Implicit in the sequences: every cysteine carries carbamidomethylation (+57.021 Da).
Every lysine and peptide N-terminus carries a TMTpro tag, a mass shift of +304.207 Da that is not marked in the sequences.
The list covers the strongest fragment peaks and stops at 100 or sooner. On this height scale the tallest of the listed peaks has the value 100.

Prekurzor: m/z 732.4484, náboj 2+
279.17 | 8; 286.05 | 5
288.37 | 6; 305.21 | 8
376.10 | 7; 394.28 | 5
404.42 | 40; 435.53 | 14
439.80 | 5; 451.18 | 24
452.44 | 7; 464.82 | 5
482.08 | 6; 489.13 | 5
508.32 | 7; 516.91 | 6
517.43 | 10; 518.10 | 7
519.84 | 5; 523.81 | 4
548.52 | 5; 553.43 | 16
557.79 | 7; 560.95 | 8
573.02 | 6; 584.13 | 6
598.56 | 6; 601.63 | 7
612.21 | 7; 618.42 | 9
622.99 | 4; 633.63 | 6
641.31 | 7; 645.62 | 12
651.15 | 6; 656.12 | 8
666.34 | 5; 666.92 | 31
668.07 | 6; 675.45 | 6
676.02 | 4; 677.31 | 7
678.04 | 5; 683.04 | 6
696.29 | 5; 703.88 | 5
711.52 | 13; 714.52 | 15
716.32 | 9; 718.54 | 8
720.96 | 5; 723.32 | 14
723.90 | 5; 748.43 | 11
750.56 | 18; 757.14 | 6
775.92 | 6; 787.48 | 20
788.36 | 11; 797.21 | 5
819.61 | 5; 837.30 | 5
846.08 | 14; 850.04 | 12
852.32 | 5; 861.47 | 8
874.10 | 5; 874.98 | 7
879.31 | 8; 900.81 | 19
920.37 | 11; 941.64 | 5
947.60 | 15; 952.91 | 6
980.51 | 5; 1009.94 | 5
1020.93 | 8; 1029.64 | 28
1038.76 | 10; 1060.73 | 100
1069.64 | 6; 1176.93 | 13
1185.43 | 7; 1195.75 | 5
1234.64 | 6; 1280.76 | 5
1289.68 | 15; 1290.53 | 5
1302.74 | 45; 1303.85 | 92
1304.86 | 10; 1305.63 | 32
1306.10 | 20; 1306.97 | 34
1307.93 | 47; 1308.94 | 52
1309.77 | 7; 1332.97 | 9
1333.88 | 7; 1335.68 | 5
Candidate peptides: {"VLQAALEFIR": "99%"}
Modifications: only the fixed ones
Formula: C62[13C]7H115N15[15N]2O17
Calculated monoisotopic mass: 1462.8832 Da
Precursor error: -0.7 ppm
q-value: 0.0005
Species: Mus musculus
Observed mass: 1462.882 Da
Annotation: 288.37 [y2], 435.53 [y3], 748.43 [y6], 819.61 [y7], 947.60 [y8], 1060.73 [y9], 404.42 [b1], 517.43 [b2], 645.62 [b3], 787.48 [b5], 900.81 [b6], 1029.64 [b7], 1176.93 [b8], 1289.68 [b9], 723.32 [precursor-H2O^2], 788.36 [b5 M+1], 1290.53 [b9 M+1]

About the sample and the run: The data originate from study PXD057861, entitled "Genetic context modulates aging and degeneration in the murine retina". Derived from Mus musculus. Proteins were cut into peptides with trypsin. Which instrument and fragmentation? Orbitrap Eclipse and CID. Expect fragment mass errors of up to 0.5 m/z.